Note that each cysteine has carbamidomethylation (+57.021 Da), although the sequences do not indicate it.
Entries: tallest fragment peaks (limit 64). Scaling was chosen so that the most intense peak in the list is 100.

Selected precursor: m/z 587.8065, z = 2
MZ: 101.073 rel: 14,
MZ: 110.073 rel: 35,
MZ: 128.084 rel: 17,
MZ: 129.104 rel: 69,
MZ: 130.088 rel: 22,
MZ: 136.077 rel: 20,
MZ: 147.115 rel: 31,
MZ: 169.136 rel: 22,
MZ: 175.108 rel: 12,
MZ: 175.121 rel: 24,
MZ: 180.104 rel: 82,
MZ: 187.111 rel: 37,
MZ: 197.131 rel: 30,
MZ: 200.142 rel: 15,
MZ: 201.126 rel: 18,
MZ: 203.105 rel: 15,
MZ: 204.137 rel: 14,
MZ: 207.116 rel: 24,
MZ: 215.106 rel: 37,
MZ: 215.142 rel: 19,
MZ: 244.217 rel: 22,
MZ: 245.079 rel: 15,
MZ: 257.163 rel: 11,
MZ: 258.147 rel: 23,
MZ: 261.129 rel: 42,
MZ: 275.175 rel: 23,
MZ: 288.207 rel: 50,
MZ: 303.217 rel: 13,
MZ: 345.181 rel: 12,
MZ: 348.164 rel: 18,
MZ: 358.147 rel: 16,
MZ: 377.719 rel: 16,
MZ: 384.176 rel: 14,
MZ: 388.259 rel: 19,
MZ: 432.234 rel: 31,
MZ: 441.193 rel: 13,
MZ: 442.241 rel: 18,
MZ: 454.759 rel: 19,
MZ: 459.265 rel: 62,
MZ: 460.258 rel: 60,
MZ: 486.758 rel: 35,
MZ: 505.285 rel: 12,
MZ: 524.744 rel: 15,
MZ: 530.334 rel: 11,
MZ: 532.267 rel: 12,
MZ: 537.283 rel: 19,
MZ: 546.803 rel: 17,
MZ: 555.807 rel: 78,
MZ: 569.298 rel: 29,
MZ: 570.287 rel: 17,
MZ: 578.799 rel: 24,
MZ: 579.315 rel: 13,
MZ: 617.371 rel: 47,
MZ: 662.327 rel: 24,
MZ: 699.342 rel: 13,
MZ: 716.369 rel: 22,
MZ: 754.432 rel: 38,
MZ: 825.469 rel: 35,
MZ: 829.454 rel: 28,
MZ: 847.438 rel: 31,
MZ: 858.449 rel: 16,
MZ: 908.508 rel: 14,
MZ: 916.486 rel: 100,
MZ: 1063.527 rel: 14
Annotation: imm H 110.073, a2 175.108, y1 175.121, b2 203.105, y2 288.207, y6++ 377.719, y8-CH4SO++ 454.759, y8++ 486.758, y9-CH4SO++ 505.285, y4 530.334, y9++ 537.283, precursor-CH4SO++ 555.807, precursor-H2O++ 578.799, y5 617.371, y6 754.432, y7 825.469, y8-CH4SO 908.508
ID: TTM(ox)AHSLELR, 0.99
Mods: oxidation on M3 | Elemental formula: C48H83N15O17S | Calculated mass: 1173.5812 Da | Precursor mass error: +14.7 ppm | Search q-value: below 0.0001 | Observed mass: 1173.598 Da

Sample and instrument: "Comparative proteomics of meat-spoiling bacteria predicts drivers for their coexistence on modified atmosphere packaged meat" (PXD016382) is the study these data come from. Recorded for this sample: material: bacterial cells; medium: meat simulation medium; time: exponential growth phase. The digest was prepared with trypsin. Setup: Q Exactive HF-X, HCD.